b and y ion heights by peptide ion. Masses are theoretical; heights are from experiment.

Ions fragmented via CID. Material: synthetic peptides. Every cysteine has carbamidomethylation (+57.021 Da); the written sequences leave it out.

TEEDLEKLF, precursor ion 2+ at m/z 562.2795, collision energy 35
```text
mz:166.086 int:36 [y1]
mz:231.098 int:23 [b2]
mz:279.170 int:14 [y2]
mz:325.200 int:5 [y5^2]
mz:360.140 int:7 [b3]
mz:382.713 int:1 [y6^2]
mz:407.265 int:16 [y3]
mz:423.198 int:21 [b7^2]
mz:447.234 int:2 [y7^2]
mz:475.167 int:8 [b4]
mz:479.740 int:100 [b8^2]
mz:588.251 int:9 [b5]
mz:649.392 int:2 [y5]
mz:717.294 int:21 [b6]
mz:764.419 int:10 [y6]
mz:845.389 int:18 [b7]
mz:893.461 int:35 [y7]
mz:958.473 int:70 [b8]
```

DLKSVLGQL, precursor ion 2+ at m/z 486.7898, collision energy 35
```text
mz:229.118 int:29 [b2]
mz:260.160 int:7 [y2]
mz:272.160 int:1 [b5^2]
mz:317.182 int:57 [y3]
mz:357.213 int:21 [b3]
mz:421.243 int:85 [b8^2]
mz:430.266 int:71 [y4]
mz:444.245 int:11 [b4]
mz:529.334 int:5 [y5]
mz:543.314 int:39 [b5]
mz:616.366 int:40 [y6]
mz:656.398 int:100 [b6]
mz:713.419 int:13 [b7]
mz:744.461 int:65 [y7]
mz:841.478 int:63 [b8]
mz:857.545 int:1 [y8]
```

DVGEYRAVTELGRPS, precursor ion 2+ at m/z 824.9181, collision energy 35
```text
mz:272.124 int:1 [b3]
mz:359.204 int:1 [y3]
mz:380.203 int:1 [y7^2]
mz:396.188 int:1 [b7^2]
mz:401.167 int:1 [b4]
mz:416.225 int:1 [y4]
mz:429.738 int:1 [y8^2]
mz:465.256 int:1 [y9^2]
mz:496.246 int:1 [b9^2]
mz:529.309 int:9 [y5]
mz:543.307 int:1 [y10^2]
mz:564.230 int:1 [b5]
mz:617.309 int:1 [b11^2]
mz:624.838 int:19 [y11^2]
mz:658.352 int:2 [y6]
mz:689.360 int:1 [y12^2]
mz:717.870 int:3 [y13^2]
mz:720.331 int:5 [b6]
mz:723.870 int:26 [b13^2]
mz:759.400 int:6 [y7]
mz:767.405 int:100 [y14^2]
mz:772.397 int:4 [b14^2]
mz:791.368 int:1 [b7]
mz:858.468 int:3 [y8]
mz:890.437 int:2 [b8]
mz:929.505 int:7 [y9]
mz:991.484 int:1 [b9]
mz:1085.606 int:1 [y10]
mz:1120.527 int:10 [b10]
mz:1233.611 int:2 [b11]
mz:1248.670 int:1 [y11]
mz:1290.632 int:2 [b12]
mz:1434.734 int:1 [y13]
mz:1446.734 int:1 [b13]
```

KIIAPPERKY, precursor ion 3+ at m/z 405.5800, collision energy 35
```text
mz:182.081 int:5 [y1]
mz:233.642 int:13 [y3^2]
mz:242.186 int:4 [b2]
mz:262.184 int:1 [b5^2]
mz:298.164 int:3 [y4^2]
mz:310.176 int:1 [y2]
mz:310.710 int:1 [b6^2]
mz:346.690 int:2 [y5^2]
mz:355.270 int:1 [b3]
mz:375.231 int:1 [b7^2]
mz:395.216 int:83 [y6^2]
mz:426.307 int:14 [b4]
mz:430.735 int:32 [y7^2]
mz:453.282 int:2 [b8^2]
mz:466.277 int:3 [y3]
mz:487.277 int:66 [y8^2]
mz:517.329 int:15 [b9^2]
mz:523.360 int:2 [b5]
mz:543.819 int:100 [y9^2]
mz:595.320 int:3 [y4]
mz:692.373 int:15 [y5]
mz:749.456 int:3 [b7]
mz:789.425 int:10 [y6]
mz:860.462 int:5 [y7]
mz:905.557 int:1 [b8]
```

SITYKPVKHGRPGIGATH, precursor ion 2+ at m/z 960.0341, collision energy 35
```text
mz:302.171 int:2 [b3]
mz:328.162 int:1 [y3]
mz:385.183 int:1 [y4]
mz:433.236 int:1 [y9^2]
mz:465.234 int:2 [b4]
mz:498.267 int:1 [y5]
mz:501.765 int:1 [y10^2]
mz:555.289 int:1 [y6]
mz:556.317 int:1 [b10^2]
mz:565.812 int:1 [y11^2]
mz:593.329 int:2 [b5]
mz:615.347 int:1 [y12^2]
mz:634.367 int:1 [b11^2]
mz:652.341 int:9 [y7]
mz:663.873 int:6 [y13^2]
mz:690.382 int:2 [b6]
mz:711.404 int:1 [b13^2]
mz:727.921 int:12 [y14^2]
mz:767.946 int:1 [b14^2]
mz:789.451 int:4 [b7]
mz:796.457 int:1 [b15^2]
mz:808.442 int:2 [y8]
mz:809.452 int:7 [y15^2]
mz:831.976 int:4 [b16^2]
mz:859.976 int:17 [y16^2]
mz:865.464 int:29 [y9]
mz:882.499 int:14 [b17^2]
mz:916.518 int:1 [y17^2]
mz:917.545 int:8 [b8]
mz:1002.523 int:38 [y10]
mz:1054.604 int:4 [b9]
mz:1111.626 int:2 [b10]
mz:1130.618 int:14 [y11]
mz:1229.686 int:3 [y12]
mz:1267.727 int:13 [b11]
mz:1326.739 int:100 [y13]
mz:1364.780 int:1 [b12]
mz:1421.801 int:1 [b13]
mz:1454.834 int:4 [y14]
mz:1534.885 int:2 [b14]
mz:1591.907 int:1 [b15]
mz:1617.897 int:1 [y15]
mz:1662.944 int:1 [b16]
mz:1718.945 int:1 [y16]
mz:1763.991 int:1 [b17]
```

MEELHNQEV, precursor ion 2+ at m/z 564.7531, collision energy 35
```text
mz:247.129 int:2 [y2]
mz:261.090 int:9 [b2]
mz:313.648 int:1 [y5^2]
mz:375.187 int:1 [y3]
mz:377.663 int:1 [b6^2]
mz:390.133 int:4 [b3]
mz:434.712 int:1 [y7^2]
mz:441.692 int:7 [b7^2]
mz:489.230 int:6 [y4]
mz:499.233 int:1 [y8^2]
mz:503.217 int:3 [b4]
mz:506.214 int:100 [b8^2]
mz:626.289 int:4 [y5]
mz:640.276 int:5 [b5]
mz:739.373 int:4 [y6]
mz:754.319 int:3 [b6]
mz:868.416 int:13 [y7]
mz:882.377 int:13 [b7]
mz:997.458 int:4 [y8]
mz:1011.420 int:7 [b8]
```

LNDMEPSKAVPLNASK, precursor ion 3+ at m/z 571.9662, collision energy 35
```text
mz:228.134 int:5 [b2]
mz:234.145 int:1 [y2]
mz:305.182 int:1 [y3]
mz:315.184 int:14 [y6^2]
mz:343.161 int:4 [b3]
mz:364.719 int:1 [y7^2]
mz:400.237 int:1 [y8^2]
mz:419.225 int:1 [y4]
mz:458.216 int:1 [b8^2]
mz:464.285 int:1 [y9^2]
mz:474.202 int:1 [b4]
mz:493.734 int:11 [b9^2]
mz:507.801 int:1 [y10^2]
mz:532.309 int:2 [y5]
mz:543.268 int:45 [b10^2]
mz:556.327 int:16 [y11^2]
mz:591.795 int:1 [b11^2]
mz:603.244 int:6 [b5]
mz:620.848 int:6 [y12^2]
mz:629.362 int:100 [y6]
mz:648.337 int:1 [b12^2]
mz:686.369 int:14 [y13^2]
mz:700.297 int:1 [b6]
mz:705.358 int:1 [b13^2]
mz:728.430 int:2 [y7]
mz:740.877 int:1 [b14^2]
mz:743.882 int:82 [y14^2]
mz:787.329 int:1 [b7]
mz:799.467 int:2 [y8]
mz:800.904 int:32 [y15^2]
mz:915.424 int:1 [b8]
mz:927.562 int:1 [y9]
mz:986.461 int:8 [b9]
mz:1014.594 int:1 [y10]
mz:1085.530 int:4 [b10]
mz:1111.647 int:1 [y11]
```

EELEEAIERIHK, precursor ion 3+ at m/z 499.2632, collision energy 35
```text
mz:147.113 int:1 [y1]
mz:199.132 int:1 [y3^2]
mz:259.092 int:5 [b2]
mz:277.182 int:3 [y4^2]
mz:284.172 int:1 [y2]
mz:341.703 int:7 [y5^2]
mz:372.177 int:4 [b3]
mz:397.256 int:2 [y3]
mz:398.245 int:13 [y6^2]
mz:433.764 int:47 [y7^2]
mz:498.285 int:40 [y8^2]
mz:562.807 int:100 [y9^2]
mz:606.809 int:1 [b10^2]
mz:619.349 int:69 [y10^2]
mz:630.262 int:1 [b5]
mz:675.338 int:4 [b11^2]
mz:682.399 int:1 [y5]
mz:701.299 int:1 [b6]
mz:795.484 int:1 [y6]
mz:814.383 int:1 [b7]
mz:866.521 int:1 [y7]
mz:1212.611 int:1 [b10]
```

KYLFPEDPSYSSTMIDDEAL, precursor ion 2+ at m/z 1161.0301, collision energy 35
```text
mz:332.182 int:1 [y3]
mz:405.250 int:6 [b3]
mz:447.209 int:1 [y4]
mz:552.318 int:60 [b4]
mz:562.235 int:4 [y5]
mz:649.371 int:1 [b5]
mz:664.314 int:1 [b11^2]
mz:675.320 int:11 [y6]
mz:758.354 int:5 [b13^2]
mz:778.413 int:15 [b6]
mz:806.360 int:7 [y7]
mz:823.874 int:3 [b14^2]
mz:880.416 int:8 [b15^2]
mz:893.440 int:100 [b7]
mz:907.408 int:4 [y8]
mz:937.930 int:7 [b16^2]
mz:990.493 int:3 [b8]
mz:994.440 int:7 [y9]
mz:995.443 int:17 [b17^2]
mz:1059.964 int:38 [b18^2]
mz:1077.525 int:25 [b9]
mz:1081.472 int:21 [y10]
mz:1095.483 int:82 [b19^2]
mz:1240.589 int:32 [b10]
mz:1244.535 int:6 [y11]
mz:1327.620 int:18 [b11]
mz:1331.567 int:2 [y12]
mz:1414.652 int:9 [b12]
mz:1428.620 int:65 [y13]
mz:1515.700 int:13 [b13]
mz:1543.647 int:7 [y14]
mz:1646.741 int:21 [b14]
mz:1672.689 int:1 [y15]
mz:1759.825 int:28 [b15]
mz:1769.742 int:55 [y16]
mz:1874.852 int:4 [b16]
mz:1916.811 int:13 [y17]
mz:1989.879 int:2 [b17]
```